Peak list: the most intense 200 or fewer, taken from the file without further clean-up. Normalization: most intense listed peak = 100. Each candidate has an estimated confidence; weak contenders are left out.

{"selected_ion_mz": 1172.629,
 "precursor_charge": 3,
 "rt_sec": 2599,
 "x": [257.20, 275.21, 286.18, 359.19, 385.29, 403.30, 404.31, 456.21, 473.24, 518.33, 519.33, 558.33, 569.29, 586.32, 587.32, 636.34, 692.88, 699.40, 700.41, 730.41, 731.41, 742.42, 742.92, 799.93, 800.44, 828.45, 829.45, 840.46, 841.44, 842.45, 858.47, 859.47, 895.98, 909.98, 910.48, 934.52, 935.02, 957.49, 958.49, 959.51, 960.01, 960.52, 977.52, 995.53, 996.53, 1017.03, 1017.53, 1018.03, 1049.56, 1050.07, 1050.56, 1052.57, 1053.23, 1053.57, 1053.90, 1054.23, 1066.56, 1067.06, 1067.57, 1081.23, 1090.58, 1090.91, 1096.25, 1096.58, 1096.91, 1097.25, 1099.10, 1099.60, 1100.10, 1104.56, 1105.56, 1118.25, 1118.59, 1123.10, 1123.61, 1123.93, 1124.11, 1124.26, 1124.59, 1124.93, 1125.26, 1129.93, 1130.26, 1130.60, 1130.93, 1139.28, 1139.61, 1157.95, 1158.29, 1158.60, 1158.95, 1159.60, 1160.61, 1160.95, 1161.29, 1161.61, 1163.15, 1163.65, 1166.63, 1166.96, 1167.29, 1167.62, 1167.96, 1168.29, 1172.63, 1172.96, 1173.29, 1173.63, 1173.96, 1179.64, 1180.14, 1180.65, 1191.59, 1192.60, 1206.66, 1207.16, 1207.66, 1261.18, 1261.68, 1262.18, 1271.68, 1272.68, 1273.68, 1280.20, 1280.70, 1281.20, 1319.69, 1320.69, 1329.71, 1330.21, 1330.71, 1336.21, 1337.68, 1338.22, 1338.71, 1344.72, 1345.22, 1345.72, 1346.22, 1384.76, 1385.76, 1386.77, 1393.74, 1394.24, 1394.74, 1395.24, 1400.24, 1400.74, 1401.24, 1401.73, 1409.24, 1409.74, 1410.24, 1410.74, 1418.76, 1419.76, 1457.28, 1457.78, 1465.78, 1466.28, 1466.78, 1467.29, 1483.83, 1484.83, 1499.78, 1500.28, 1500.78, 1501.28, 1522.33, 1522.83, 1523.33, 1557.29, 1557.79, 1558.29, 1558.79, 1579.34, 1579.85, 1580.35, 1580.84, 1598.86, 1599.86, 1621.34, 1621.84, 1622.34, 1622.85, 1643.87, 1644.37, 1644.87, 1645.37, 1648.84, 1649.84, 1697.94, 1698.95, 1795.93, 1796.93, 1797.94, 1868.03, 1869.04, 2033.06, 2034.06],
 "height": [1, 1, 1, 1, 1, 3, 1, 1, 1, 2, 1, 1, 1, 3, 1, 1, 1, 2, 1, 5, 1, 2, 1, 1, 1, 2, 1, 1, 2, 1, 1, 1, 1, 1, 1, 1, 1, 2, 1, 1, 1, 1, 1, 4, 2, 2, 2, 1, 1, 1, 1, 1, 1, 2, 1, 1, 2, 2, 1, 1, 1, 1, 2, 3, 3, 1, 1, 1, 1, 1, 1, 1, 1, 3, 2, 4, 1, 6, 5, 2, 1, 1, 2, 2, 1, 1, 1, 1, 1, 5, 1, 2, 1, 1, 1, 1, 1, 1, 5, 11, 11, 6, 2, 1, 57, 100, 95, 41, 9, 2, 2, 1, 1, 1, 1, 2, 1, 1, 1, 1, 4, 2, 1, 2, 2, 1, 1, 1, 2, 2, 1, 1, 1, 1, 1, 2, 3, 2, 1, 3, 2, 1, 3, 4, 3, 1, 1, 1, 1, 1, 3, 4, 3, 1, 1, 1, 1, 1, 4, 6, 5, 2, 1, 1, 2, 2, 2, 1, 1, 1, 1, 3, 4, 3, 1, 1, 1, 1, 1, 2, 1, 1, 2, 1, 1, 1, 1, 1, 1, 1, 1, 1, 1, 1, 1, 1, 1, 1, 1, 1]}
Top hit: TKENILEEFSKVTEGLVDVILYHQPDDKKK (prob. 99%)
Chemical formula: C158H255N39O51 | Calculated mass: 3514.8559 Da | Bond coverage: 24 of 29 | Organism: Homo sapiens
Explained peaks: [(275.21, "y2 +KK"), (403.30, "y3 +K"), (518.33, "y4 +D"), (730.41, "y6 +PD"), (858.47, "y7 +Q"), (995.53, "y8 +H"), (1158.60, "y9 +Y"), (1271.68, "y10 +L"), (636.34, "y10++"), (1384.76, "y11 +I"), (692.88, "y11++"), (1483.83, "y12 +V"), (742.42, "y12++"), (1598.86, "y13 +D"), (799.93, "y13++"), (1697.94, "y14 +V"), (1868.03, "y16 +GL"), (934.52, "y16++"), (1049.56, "y18++ +TE"), (1099.10, "y19++ +V"), (1163.15, "y20++ +K"), (1206.66, "y21++ +S"), (1280.20, "y22++ +F"), (1344.72, "y23++ +E"), (1409.24, "y24++ +E"), (1465.78, "y25++ +L"), (1522.33, "y26++ +I"), (1579.34, "y27++ +N"), (1053.23, "y27+++"), (1643.87, "y28++ +E"), (1096.25, "y28+++"), (359.19, "b3 +TKE"), (473.24, "b4 +N"), (586.32, "b5 +I"), (699.40, "b6 +L"), (828.45, "b7 +E"), (957.49, "b8 +E"), (1104.56, "b9 +F"), (1191.59, "b10 +S"), (1319.69, "b11 +K"), (1418.76, "b12 +V"), (1648.84, "b14 +TE"), (909.98, "b16++ +GL"), (959.51, "b17++ +V"), (2033.06, "b18 +D"), (1017.03, "b18++"), (1066.56, "b19++ +V"), (1123.10, "b20++ +I"), (1179.64, "b21++ +L"), (1261.18, "b22++ +Y"), (1329.71, "b23++ +H"), (1393.74, "b24++ +Q"), (1499.78, "b26++ +PD"), (1557.29, "b27++ +D"), (1621.34, "b28++ +K"), (257.20, "y2-H2O"), (385.29, "y3-H2O"), (840.46, "y7-H2O"), (841.44, "y7-NH3"), (977.52, "y8-H2O"), (1090.58, "y19-NH3++"), (1336.21, "y23-NH3++"), (1400.24, "y24-H2O++"), (1457.28, "y25-NH3++"), (456.21, "b4-NH3"), (569.29, "b5-NH3"), (558.33, "a5"), (1166.63, "precursor-H2O+++"), (1172.63, "precursor+++"), (404.31, "y3 isotope"), (519.33, "y4 isotope"), (587.32, "b5 isotope"), (700.41, "b6 isotope"), (731.41, "y6 isotope"), (742.92, "y12++ isotope"), (800.44, "y13++ isotope"), (829.45, "b7 isotope"), (842.45, "y7-NH3 isotope"), (859.47, "y7 isotope"), (910.48, "b16++ isotope"), (935.02, "y16++ isotope"), (958.49, "b8 isotope"), (960.01, "b17++ isotope"), (960.52, "b17++ 2nd isotope"), (996.53, "y8 isotope"), (1017.53, "b18++ isotope"), (1018.03, "b18++ 2nd isotope"), (1050.07, "y18++ isotope"), (1050.56, "y18++ 2nd isotope"), (1053.57, "y27+++ isotope"), (1053.90, "y27+++ 2nd isotope"), (1054.23, "y27+++ 3rd isotope"), (1067.06, "b19++ isotope"), (1067.57, "b19++ 2nd isotope"), (1096.58, "y28+++ isotope"), (1096.91, "y28+++ 2nd isotope"), (1097.25, "y28+++ 3rd isotope"), (1099.60, "y19++ isotope"), (1100.10, "y19++ 2nd isotope"), (1105.56, "b9 isotope"), (1123.61, "b20++ isotope"), (1124.11, "b20++ 2nd isotope"), (1159.60, "y9 isotope"), (1160.61, "y9 2nd isotope"), (1161.61, "y9 3rd isotope"), (1163.65, "y20++ isotope"), (1166.96, "precursor-H2O+++ isotope"), (1167.29, "precursor-H2O+++ 2nd isotope"), (1167.62, "precursor-H2O+++ 3rd isotope"), (1172.96, "precursor+++ isotope"), (1173.29, "precursor+++ 2nd isotope"), (1173.63, "precursor+++ 3rd isotope"), (1180.14, "b21++ isotope"), (1180.65, "b21++ 2nd isotope"), (1192.60, "b10 isotope"), (1207.16, "y21++ isotope"), (1207.66, "y21++ 2nd isotope"), (1261.68, "b22++ isotope"), (1262.18, "b22++ 2nd isotope"), (1272.68, "y10 isotope"), (1273.68, "y10 2nd isotope"), (1280.70, "y22++ isotope"), (1281.20, "y22++ 2nd isotope"), (1320.69, "b11 isotope"), (1330.21, "b23++ isotope"), (1330.71, "b23++ 2nd isotope"), (1345.22, "y23++ isotope"), (1345.72, "y23++ 2nd isotope"), (1346.22, "y23++ 3rd isotope"), (1385.76, "y11 isotope"), (1386.77, "y11 2nd isotope"), (1394.24, "b24++ isotope"), (1394.74, "b24++ 2nd isotope"), (1395.24, "b24++ 3rd isotope"), (1400.74, "y24-H2O++ isotope"), (1401.24, "y24-H2O++ 2nd isotope"), (1401.73, "y24-H2O++ 3rd isotope"), (1409.74, "y24++ isotope"), (1410.24, "y24++ 2nd isotope"), (1410.74, "y24++ 3rd isotope"), (1419.76, "b12 isotope"), (1457.78, "y25-NH3++ isotope"), (1466.28, "y25++ isotope"), (1466.78, "y25++ 2nd isotope"), (1467.29, "y25++ 3rd isotope"), (1484.83, "y12 isotope"), (1500.28, "b26++ isotope"), (1500.78, "b26++ 2nd isotope"), (1501.28, "b26++ 3rd isotope"), (1522.83, "y26++ isotope"), (1523.33, "y26++ 2nd isotope"), (1557.79, "b27++ isotope"), (1558.29, "b27++ 2nd isotope"), (1558.79, "b27++ 3rd isotope"), (1579.85, "y27++ isotope"), (1580.35, "y27++ 2nd isotope"), (1580.84, "y27++ 3rd isotope"), (1599.86, "y13 isotope"), (1621.84, "b28++ isotope"), (1622.34, "b28++ 2nd isotope"), (1622.85, "b28++ 3rd isotope"), (1644.37, "y28++ isotope"), (1644.87, "y28++ 2nd isotope"), (1645.37, "y28++ 3rd isotope"), (1649.84, "b14 isotope"), (1698.95, "y14 isotope"), (1869.04, "y16 isotope"), (2034.06, "b18 isotope")]

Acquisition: Taxon: Homo sapiens. Sample details: strain: HEK293T; material: cells; treatment: control immunoprecipitation. Digest: trypsin. These are HCD spectra.